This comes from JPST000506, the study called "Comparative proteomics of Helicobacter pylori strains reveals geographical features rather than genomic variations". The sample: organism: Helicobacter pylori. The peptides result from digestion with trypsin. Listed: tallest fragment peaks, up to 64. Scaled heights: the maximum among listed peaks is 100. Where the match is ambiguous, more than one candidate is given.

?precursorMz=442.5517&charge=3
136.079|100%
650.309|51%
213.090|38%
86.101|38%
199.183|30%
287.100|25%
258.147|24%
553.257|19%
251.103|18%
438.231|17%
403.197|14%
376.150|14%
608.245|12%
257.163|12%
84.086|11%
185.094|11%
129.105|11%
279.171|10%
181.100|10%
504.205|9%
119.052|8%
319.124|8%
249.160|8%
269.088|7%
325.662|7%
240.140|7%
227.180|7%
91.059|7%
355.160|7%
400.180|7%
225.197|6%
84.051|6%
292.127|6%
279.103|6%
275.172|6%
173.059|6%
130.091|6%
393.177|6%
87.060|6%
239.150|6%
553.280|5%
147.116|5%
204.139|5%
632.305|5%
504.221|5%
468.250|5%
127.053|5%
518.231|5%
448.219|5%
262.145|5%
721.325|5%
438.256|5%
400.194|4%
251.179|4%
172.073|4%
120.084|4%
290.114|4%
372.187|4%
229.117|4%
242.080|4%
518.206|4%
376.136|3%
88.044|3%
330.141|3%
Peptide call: LIDGNYPDYQK (prob. 0.90)
Calculated mass: 1324.6299 Da | Bond coverage: 4 of 10 | From protein: Beta sliding clamp (dnaN, O25242) | Position in protein: 237-247 | Stretches of unproven order: L1-Y6, Q10-K11
Fragment annotation: 275.172 y2, 438.231 y3, 553.257 y4, 650.309 y5, 325.662 y5²⁺, 632.305 y5-H2O, 376.150 internal-YPD, 400.180 internal-IDGN, 504.205 internal-PDYQ